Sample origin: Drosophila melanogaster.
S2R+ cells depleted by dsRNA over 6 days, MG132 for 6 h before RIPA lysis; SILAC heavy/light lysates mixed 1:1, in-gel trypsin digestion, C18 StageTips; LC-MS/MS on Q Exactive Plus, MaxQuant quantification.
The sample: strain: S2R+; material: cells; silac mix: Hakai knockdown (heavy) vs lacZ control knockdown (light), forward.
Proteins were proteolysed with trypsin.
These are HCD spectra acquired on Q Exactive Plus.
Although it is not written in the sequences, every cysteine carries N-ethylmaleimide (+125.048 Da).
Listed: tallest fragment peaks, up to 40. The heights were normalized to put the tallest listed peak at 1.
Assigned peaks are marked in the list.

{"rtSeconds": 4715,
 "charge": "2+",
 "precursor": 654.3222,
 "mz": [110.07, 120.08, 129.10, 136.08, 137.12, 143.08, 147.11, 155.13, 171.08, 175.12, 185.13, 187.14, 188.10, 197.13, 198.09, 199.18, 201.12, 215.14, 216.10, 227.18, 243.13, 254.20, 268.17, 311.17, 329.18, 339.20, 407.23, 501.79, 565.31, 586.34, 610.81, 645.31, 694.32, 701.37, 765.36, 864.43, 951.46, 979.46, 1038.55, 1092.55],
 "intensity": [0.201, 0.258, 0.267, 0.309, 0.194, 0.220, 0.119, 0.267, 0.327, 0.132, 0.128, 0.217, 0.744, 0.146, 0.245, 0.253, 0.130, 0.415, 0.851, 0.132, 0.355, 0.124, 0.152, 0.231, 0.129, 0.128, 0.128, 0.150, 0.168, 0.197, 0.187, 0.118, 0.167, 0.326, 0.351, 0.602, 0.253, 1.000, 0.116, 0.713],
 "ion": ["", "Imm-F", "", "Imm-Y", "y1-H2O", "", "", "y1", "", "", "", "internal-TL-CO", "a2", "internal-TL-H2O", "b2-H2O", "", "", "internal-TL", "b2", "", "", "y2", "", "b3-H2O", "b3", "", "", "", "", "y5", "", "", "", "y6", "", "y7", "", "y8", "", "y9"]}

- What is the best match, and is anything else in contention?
  NTLDYDANFVK(+8) (high, 99%)

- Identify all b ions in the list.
  b2 and b3.

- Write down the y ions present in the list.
  y1, y2, y5, y6, y7, y8 and y9.

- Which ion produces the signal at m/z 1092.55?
  For m/z 1092.55, the assignment is y9: the last 9 residues (LDYDANFVK), charge 1+.

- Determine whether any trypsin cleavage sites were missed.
  It has none.